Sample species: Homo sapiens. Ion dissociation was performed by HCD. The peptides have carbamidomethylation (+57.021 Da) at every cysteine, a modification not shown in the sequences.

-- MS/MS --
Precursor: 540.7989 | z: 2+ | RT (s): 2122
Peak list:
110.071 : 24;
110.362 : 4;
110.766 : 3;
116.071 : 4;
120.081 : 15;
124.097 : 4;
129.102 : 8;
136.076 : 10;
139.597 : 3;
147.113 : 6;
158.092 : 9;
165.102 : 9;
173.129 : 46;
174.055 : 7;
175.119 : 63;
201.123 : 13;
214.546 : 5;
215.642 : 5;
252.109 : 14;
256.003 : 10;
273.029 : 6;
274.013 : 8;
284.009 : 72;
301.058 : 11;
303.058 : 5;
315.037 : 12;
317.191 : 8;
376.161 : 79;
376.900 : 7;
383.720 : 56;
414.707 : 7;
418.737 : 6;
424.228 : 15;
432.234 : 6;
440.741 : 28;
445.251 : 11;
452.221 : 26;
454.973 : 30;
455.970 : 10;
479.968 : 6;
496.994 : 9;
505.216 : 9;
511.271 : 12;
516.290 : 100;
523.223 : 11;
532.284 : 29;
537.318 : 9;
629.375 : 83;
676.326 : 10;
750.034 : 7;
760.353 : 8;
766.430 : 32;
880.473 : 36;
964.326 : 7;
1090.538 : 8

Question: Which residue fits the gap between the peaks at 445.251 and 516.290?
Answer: The observed gap, 71.039, agrees with the residue mass of alanine (A), 71.037.

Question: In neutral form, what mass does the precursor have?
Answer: It is 1079.583 Da, since (m/z − 1.00728) × 2 gives that value.

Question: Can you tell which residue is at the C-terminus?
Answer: R (arginine).

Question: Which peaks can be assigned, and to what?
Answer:
m/z 175.119: y1+
m/z 317.191: y3+
m/z 445.251: y4+
m/z 516.290: y5+
m/z 629.375: y6+
m/z 766.430: y7+
m/z 383.720: y7++
m/z 880.473: y8+
m/z 440.741: y8++
m/z 201.123: b2+
m/z 452.221: b4+
m/z 158.092: y1-NH3+
m/z 173.129: a2+
m/z 424.228: a4+
m/z 532.284: p-NH3++
m/z 252.109: internal-NH
m/z 110.071: Imm-H

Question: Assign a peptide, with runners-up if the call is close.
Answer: {"SLNHLAQAAR": "high"}